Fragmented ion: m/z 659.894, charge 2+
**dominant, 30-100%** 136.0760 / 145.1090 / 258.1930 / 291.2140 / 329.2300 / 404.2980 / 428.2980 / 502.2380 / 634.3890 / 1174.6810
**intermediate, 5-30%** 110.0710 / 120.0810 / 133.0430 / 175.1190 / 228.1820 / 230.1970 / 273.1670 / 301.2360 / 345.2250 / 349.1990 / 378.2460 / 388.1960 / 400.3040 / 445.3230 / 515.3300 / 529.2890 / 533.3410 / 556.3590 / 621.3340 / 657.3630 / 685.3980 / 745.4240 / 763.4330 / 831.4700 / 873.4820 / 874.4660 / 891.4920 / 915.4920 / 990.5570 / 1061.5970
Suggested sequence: [iTRAQ4plex]-LAVQETELK[iTRAQ4plex], probability 99%
PTMs: an iTRAQ 4-plex tag on the N-terminus and an iTRAQ 4-plex tag on K9 | Chemical formula: C53[13C]6H103N13[15N]2O18 | Bonds covered: 8 of 8 | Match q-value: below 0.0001 | Protein: Dynein axonemal heavy chain 17 (Dnah17, Q69Z23) | Organism: Mus musculus | Order not fixed by the main ion series: none
Interpreted peaks: 145.1090 is cleaved tag, 230.1970 is a1, 258.1930 is b1, 291.2140 is y1, 301.2360 is a2, 329.2300 is b2, 400.3040 is a3, 404.2980 is y2, 428.2980 is b3, 515.3300 is y3-H2O, 533.3410 is y3, 556.3590 is b4, 634.3890 is y4, 685.3980 is b5, 745.4240 is y5-H2O, 763.4330 is y5, 873.4820 is y6-H2O, 874.4660 is y6-NH3, 891.4920 is y6, 915.4920 is b7, 990.5570 is y7, 1061.5970 is y8

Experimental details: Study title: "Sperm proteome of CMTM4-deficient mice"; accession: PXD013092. The specimen is from Mus musculus. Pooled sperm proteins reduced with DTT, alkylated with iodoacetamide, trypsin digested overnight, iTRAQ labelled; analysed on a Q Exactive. The sample: material: sperm; itraq mix: Cmtm4 knockout and wild type. Protein cleavage by trypsin. Source instrument: Q Exactive.